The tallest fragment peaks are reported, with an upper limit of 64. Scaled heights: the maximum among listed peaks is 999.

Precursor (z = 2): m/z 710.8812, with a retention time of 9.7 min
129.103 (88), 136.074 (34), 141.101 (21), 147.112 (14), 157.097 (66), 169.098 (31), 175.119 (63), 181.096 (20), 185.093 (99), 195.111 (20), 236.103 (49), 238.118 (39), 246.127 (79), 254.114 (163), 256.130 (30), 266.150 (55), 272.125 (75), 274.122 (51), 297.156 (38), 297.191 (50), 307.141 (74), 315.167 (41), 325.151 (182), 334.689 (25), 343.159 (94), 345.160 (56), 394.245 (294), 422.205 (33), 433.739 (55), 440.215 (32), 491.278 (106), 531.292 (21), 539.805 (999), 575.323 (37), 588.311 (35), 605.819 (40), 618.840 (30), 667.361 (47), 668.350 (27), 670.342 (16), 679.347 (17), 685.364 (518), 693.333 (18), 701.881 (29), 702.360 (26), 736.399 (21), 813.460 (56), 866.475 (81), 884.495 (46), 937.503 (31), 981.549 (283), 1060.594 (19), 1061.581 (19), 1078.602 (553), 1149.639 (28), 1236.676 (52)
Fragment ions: 175.119 y1, 588.311 y5, 685.364 y6, 813.460 y7, 884.495 y8, 981.549 y9, 491.278 y9^2+, 1078.602 y10, 539.805 y10^2+, 1149.639 y11, 575.323 y11^2+, 1236.676 y12, 618.840 y12^2+, 667.361 y13^2+, 185.093 b2, 272.125 b3, 343.159 b4, 440.215 b5, 736.399 b8, 1060.594 y10-H2O, 1061.581 y10-NH3, 531.292 y10-NH3^2+, 254.114 b3-H2O, 325.151 b4-H2O, 422.205 b5-H2O, 157.097 a2, 315.167 a4, 701.881 precursor-H2O^2+, 141.101 int(AP-CO), 169.098 int(AP), 195.111 int(PP), 238.118 int(PSA-H2O), 256.130 int(PSA), 266.150 int(APP), 297.191 int(PAK), 394.245 int(PPAK)
Suggested sequence: SPSAPPAKPPSTQR 0.99
PTMs: none
Molecular formula: C61H101N19O20
Calculated mass: 1419.7470 Da
Mass error: +0.6 ppm
Cleavages seen: 10 of 13
Neutral mass: 1419.748 Da

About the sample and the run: The material is from Homo sapiens. Fragmentation: HCD.